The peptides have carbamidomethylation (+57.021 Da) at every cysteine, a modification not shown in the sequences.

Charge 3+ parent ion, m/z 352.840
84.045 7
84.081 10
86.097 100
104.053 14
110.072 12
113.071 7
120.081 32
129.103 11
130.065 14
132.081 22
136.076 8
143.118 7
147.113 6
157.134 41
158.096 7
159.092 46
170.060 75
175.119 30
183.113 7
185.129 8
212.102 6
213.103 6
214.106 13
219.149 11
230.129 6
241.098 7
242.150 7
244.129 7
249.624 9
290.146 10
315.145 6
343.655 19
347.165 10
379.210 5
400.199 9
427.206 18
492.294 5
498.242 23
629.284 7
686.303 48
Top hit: WAIGMAHDR
Est. probability: 99%
Formula: C46H69N15O12S
Calculated mass: 1055.4971 Da
Bond coverage: 7 of 8
Neutral mass: 1055.498 Da
Interpreted peaks: imm L/I (86.097); imm M (104.053); imm H (110.072); int(AI-CO) (157.134); imm W (159.092); y1 (175.119); int(AI) (185.129); y3^2 (214.106); a2 (230.129); int(AIG) (242.150); y4^2 (249.624); y2 (290.146); y5^2 (315.145); y6^2 (343.655); prec-NH3^3 (347.165); y7^2 (400.199); y3 (427.206); y4 (498.242); y5 (629.284); y6 (686.303)

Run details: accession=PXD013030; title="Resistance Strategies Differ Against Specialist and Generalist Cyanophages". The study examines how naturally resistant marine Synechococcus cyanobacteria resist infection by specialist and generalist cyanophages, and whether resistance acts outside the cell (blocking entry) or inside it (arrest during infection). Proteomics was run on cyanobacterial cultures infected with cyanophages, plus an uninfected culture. Experimental condition: organism: Synechococcus; treatment: cyanophage infection. Protease used: trypsin. Spectra were recorded on Q Exactive using HCD fragmentation.